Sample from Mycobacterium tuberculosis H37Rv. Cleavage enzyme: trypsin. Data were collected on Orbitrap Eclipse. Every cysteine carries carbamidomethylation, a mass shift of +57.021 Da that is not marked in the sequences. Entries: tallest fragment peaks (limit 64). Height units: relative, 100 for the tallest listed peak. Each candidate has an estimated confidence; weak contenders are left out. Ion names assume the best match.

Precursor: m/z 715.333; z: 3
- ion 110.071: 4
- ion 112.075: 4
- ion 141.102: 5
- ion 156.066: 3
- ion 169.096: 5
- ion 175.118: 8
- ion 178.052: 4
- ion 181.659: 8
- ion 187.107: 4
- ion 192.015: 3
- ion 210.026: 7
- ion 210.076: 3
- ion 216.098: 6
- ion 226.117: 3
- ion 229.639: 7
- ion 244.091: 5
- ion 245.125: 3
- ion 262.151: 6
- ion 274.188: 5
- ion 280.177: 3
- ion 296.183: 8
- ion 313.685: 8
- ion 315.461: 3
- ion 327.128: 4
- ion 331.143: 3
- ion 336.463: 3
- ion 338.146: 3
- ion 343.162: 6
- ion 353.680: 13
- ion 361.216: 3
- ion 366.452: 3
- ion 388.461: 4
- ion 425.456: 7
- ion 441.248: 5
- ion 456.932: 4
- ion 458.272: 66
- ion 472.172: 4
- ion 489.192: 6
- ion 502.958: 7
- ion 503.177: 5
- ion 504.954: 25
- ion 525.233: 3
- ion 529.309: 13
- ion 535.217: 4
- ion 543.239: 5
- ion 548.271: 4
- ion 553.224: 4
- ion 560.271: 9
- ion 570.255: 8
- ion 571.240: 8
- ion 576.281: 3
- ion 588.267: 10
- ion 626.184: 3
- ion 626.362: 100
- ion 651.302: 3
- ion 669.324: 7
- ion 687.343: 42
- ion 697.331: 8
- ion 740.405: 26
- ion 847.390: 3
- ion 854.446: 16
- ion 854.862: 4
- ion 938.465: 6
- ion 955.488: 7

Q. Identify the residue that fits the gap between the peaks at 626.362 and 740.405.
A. Spacing 114.043 -> asparagine (N), residue mass 114.043.

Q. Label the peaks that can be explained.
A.
  175.118 y_1
  262.151 y_2
  361.216 y_3
  458.272 y_4
  229.639 y_4++
  529.309 y_5
  626.362 y_6
  313.685 y_6++
  740.405 y_7
  854.446 y_8
  955.488 y_9
  187.107 b_2
  588.267 b_6
  245.125 y_2-NH3
  441.248 y_4-NH3
  938.465 y_9-NH3
  169.096 b_2-H2O
  226.117 b_3-H2O
  570.255 b_6-H2O
  571.240 b_6-NH3
  669.324 b_7-H2O
  560.271 a_6
  216.098 int. TN
  244.091 int. NE
  343.162 int. NEV

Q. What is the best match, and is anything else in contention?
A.
1. VSGTNEVSDGNETNNPAPVSR (near certain, 99%)

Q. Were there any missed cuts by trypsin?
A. None.